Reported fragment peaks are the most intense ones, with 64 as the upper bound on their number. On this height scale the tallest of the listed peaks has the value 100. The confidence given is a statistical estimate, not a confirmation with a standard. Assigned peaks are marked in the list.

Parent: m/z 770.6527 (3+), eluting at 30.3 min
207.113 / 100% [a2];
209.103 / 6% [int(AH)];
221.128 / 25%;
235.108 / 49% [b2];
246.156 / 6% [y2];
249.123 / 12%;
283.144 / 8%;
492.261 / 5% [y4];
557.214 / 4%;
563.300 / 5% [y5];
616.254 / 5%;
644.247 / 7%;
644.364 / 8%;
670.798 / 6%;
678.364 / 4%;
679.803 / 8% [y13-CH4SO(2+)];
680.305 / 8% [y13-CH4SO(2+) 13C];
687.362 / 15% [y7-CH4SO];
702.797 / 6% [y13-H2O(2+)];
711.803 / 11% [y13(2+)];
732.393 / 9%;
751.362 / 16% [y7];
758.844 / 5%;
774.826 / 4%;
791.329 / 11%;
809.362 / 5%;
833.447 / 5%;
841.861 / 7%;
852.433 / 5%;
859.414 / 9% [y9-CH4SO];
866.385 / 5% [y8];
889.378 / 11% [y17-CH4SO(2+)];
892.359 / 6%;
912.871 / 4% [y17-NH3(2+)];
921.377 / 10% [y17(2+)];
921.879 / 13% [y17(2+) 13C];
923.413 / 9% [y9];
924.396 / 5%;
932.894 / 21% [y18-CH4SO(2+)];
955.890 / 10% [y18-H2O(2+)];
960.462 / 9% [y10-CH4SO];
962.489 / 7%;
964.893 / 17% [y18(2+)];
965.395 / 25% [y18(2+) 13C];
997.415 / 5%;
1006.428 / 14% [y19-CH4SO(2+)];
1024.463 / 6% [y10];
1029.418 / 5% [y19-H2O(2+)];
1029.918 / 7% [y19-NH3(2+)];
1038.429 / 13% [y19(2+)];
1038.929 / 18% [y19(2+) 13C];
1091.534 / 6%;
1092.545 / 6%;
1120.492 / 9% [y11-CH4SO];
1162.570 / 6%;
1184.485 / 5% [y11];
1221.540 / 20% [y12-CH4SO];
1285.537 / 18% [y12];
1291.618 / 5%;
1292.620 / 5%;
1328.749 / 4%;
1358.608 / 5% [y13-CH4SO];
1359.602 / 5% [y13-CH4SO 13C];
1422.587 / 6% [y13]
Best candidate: AYFSC(+57.02)TSAHTC(+57.02)TGDGMAM(+15.99)VAR
Chance of being right: 98%
Mods: carbamidomethylation on C5, carbamidomethylation on C11 and oxidation on M18 | Molecular formula: C93H144N28O33S4 | Precursor mass error: +1.3 ppm | Intensity explained: 73% | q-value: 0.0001 | Precursor neutral mass: 2308.936 Da | Residues the ladder does not order: A1-Y2, C5-A8, G15-M16, M18-V19, A20-R21

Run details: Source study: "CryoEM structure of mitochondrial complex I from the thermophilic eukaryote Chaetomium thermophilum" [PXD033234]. The sample was taken from Thermochaetoides thermophila. Recorded for this sample: material: purified mitochondrial complex I. The protease used was trypsin. MS/MS on Orbitrap Fusion Lumos, fragmentation by HCD.